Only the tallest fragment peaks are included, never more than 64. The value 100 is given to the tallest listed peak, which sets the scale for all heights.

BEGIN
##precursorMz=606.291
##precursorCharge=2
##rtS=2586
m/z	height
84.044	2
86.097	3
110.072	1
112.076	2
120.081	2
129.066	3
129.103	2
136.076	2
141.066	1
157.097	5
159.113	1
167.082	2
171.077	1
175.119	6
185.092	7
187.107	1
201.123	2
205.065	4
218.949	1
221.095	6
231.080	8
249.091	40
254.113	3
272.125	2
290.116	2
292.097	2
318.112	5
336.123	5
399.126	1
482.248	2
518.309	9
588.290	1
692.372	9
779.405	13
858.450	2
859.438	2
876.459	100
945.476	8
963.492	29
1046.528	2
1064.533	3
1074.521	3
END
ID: M(+15.99)TSPSSSPVFR 0.99
Bond coverage: 7 of 10
Species: Homo sapiens
Precursor neutral mass: 1210.567 Da
Assigned peaks:
| m/z | ion |
|---|---|
| 120.081 | Imm-F |
| 175.119 | y1 |
| 185.092 | b2-CH4SO |
| 221.095 | a2 |
| 231.080 | b2-H2O |
| 249.091 | b2 |
| 272.125 | b3-CH4SO |
| 318.112 | b3-H2O |
| 336.123 | b3 |
| 482.248 | y9 2+ |
| 518.309 | y4 |
| 692.372 | y6 |
| 779.405 | y7 |
| 858.450 | y8-H2O |
| 859.438 | y8-NH3 |
| 876.459 | y8 |
| 945.476 | y9-H2O |
| 963.492 | y9 |
| 1046.528 | y10-H2O |
| 1064.533 | y10 |

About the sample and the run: The biological material was derived from Homo sapiens. Experimental condition: extract: MHC class I immunoprecipitated peptides. A protease was not used on the sample before the peptides were measured. Which instrument? orbitrap.